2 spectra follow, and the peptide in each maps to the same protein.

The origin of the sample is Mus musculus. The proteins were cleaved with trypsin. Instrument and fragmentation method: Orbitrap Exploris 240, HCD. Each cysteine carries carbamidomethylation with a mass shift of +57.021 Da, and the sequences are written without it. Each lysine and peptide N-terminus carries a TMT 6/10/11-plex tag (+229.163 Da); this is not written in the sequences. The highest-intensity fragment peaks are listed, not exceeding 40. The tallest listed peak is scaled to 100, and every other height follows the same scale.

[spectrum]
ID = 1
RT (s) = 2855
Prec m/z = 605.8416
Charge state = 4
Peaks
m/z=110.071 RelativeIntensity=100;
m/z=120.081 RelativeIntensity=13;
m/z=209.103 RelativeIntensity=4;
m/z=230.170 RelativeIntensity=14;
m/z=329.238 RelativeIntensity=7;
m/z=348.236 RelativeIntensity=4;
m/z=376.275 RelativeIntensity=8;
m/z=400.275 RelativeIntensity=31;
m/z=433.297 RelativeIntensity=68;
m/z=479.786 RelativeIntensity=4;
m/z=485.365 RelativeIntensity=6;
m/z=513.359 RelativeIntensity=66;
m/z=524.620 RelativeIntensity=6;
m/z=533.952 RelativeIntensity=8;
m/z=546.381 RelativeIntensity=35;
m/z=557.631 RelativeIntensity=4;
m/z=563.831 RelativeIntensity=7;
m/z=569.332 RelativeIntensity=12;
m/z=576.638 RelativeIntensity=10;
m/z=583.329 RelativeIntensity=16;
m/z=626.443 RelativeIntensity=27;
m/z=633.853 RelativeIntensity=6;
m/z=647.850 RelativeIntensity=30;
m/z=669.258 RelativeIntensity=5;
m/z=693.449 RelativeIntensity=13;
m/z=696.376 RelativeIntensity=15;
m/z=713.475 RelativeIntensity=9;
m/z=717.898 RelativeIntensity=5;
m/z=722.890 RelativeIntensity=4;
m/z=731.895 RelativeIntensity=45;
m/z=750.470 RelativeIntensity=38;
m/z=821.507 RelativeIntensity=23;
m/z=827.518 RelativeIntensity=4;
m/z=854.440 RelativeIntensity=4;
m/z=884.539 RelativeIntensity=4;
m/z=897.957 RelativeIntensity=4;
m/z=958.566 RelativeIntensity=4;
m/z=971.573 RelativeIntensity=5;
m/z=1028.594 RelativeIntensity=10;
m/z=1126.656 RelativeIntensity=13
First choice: VALLSGGGSGHEPAHAGFIGK [99%]
Fragment assignments:
- y1, 376.275
- y2, 433.297
- y3, 546.381
- y4, 693.449
- y5, 750.470
- y6, 821.507
- y7, 958.566
- y7(2+), 479.786
- y9, 1126.656
- y9(2+), 563.831
- y16(2+), 854.440
- y17(2+), 897.957
- b1, 329.238
- b2, 400.275
- b3, 513.359
- b4, 626.443
- b5, 713.475
- b7, 827.518
- b8, 884.539
- b9, 971.573
- b10, 1028.594
- b11(2+), 583.329
- b12(2+), 647.850
- b13(2+), 696.376
- b14(2+), 731.895
- b15(3+), 533.952
- b16(3+), 557.631
- b17(3+), 576.638
- b14-18(2+), 722.890
- a3, 485.365
- internal AH, 209.103
- imm H, 110.071
- imm F, 120.081
- tag ion, 230.170

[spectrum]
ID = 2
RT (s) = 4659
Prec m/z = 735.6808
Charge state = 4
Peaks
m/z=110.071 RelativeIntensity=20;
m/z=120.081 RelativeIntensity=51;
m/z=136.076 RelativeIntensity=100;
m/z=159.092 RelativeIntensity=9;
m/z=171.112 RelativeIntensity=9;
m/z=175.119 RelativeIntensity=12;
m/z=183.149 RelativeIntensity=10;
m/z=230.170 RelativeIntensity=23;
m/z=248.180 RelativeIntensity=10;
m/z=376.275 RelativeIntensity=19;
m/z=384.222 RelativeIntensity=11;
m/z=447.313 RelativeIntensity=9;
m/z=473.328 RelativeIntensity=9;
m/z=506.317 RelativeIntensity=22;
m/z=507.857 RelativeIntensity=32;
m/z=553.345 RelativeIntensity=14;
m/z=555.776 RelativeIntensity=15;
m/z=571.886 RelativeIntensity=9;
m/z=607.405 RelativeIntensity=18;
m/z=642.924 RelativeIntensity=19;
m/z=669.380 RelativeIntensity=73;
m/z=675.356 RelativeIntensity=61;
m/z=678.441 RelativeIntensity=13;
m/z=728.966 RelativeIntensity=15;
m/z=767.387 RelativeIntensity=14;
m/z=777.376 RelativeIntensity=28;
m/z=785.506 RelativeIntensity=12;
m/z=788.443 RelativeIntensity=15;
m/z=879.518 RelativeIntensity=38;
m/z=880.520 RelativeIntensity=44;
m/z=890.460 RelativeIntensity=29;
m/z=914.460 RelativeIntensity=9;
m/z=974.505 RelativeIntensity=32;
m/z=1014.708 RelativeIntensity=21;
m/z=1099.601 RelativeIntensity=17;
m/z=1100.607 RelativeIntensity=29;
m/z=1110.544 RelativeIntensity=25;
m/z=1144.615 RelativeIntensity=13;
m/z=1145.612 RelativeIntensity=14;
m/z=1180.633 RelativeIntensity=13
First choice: MGGSSGALYGLFLTAAAQPLKAK [99%]
Fragment assignments:
- y1, 376.275
- y2, 447.313
- y5, 1014.708
- y5(2+), 507.857
- y6(2+), 571.886
- y7(2+), 607.405
- y8(2+), 642.924
- y9(2+), 678.441
- y10(2+), 728.966
- y11(2+), 785.506
- b7, 777.376
- b8, 890.460
- b10, 1110.544
- internal GL, 171.112
- imm F, 120.081
- imm Y, 136.076
- tag ion, 230.170
Likely co-fragmented peptide: EFFNFLPLSSQDPAPIR/3 at m/z 736.40, with y1 175.119, y5 553.345, b4 767.387, b5 914.460, y11 1180.633

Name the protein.
Triokinase/FMN cyclase (Tkfc, Q8VC30).

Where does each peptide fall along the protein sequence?
VALLSGGGSGHEPAHAGFIGK (49-69), MGGSSGALYGLFLTAAAQPLKAK (443-465).

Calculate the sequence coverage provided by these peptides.
Residue count: 44 covered of 578 total (8%).